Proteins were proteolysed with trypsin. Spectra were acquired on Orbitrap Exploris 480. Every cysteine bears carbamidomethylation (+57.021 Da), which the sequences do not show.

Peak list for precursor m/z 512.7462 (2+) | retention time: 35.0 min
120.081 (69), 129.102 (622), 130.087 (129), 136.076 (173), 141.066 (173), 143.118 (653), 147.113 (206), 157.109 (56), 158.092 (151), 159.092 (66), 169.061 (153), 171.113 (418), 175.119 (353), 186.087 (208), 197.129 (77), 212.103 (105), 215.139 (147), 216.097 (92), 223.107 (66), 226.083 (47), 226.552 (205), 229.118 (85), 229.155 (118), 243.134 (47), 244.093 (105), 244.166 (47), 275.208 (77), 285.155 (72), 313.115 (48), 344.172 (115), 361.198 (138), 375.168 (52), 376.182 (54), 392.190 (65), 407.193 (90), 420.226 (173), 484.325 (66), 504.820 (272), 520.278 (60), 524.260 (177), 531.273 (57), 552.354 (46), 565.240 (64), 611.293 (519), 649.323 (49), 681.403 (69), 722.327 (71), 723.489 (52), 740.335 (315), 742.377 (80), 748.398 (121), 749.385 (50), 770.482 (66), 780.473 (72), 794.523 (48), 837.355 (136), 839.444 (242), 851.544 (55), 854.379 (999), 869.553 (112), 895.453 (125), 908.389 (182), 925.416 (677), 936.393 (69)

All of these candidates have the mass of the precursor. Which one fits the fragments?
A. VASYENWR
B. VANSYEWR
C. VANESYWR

Final answer: C, VANESYWR.

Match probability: 99%
Peak labels:
mz,ion
136.08,immonium Y
143.12,a2
157.11,y1-H2O
158.09,y1-NH3
159.09,immonium W
171.11,b2
175.12,y1
186.09,int(AN)
216.10,int(NE-CO)
226.08,int(NE-H2O)
244.09,int(NE)
285.16,b3
344.17,y2-NH3
361.20,y2
524.26,y3
611.29,y4
722.33,y5-H2O
740.34,y5
837.36,y6-NH3
854.38,y6
908.39,y7-NH3
925.42,y7